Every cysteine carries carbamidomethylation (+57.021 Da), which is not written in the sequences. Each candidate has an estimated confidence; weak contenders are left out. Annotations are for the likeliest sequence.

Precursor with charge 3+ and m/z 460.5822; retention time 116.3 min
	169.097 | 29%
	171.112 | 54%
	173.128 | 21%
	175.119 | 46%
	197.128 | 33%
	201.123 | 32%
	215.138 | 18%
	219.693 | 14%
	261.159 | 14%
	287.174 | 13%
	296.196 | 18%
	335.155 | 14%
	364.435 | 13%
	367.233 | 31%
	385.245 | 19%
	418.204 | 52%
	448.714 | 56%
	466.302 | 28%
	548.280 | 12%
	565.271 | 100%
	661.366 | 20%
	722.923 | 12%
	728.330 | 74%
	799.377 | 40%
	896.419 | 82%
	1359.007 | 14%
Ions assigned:
- 565.271: y4
- 896.419: y7
- 728.330: y5
- 448.714: y7++
- 171.112: b2
- 418.204: y3
- 175.119: y1
- 799.377: y6
- 197.128: internal-VP
- 201.123: internal-TV
- 367.233: b4-H2O
- 169.097: internal-PA
- 466.302: b5-H2O
- 173.128: internal-TV-CO
- 385.245: b4
- 215.138: internal-IT
Peptide: AVITVPAYFNER
Est. probability: 0.99
Elemental formula: C64H98N16O18 | Precursor error: +0.2 ppm | Share of listed intensity explained: 83% | Bond coverage: 8 of 11 | From protein: Chaperone protein DnaK (dnaK, O67118) | Position in protein: 142-153 | Observed mass: 1378.725 Da | Residues the ladder does not order: A1-V2, I3-T4, N10-E11

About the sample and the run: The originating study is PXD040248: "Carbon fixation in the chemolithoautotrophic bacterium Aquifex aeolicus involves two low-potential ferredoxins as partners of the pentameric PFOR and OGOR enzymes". The sample comes from Aquifex aeolicus. Sample details: strain: VF5; material: cells; medium: SME mineral medium with thiosulfate under H2/CO2; time: late exponential phase; extract: total protein extract (5% SDS), S-Trap digestion. Cleavage enzyme: trypsin. Instrument: Q Exactive; fragmentation: HCD.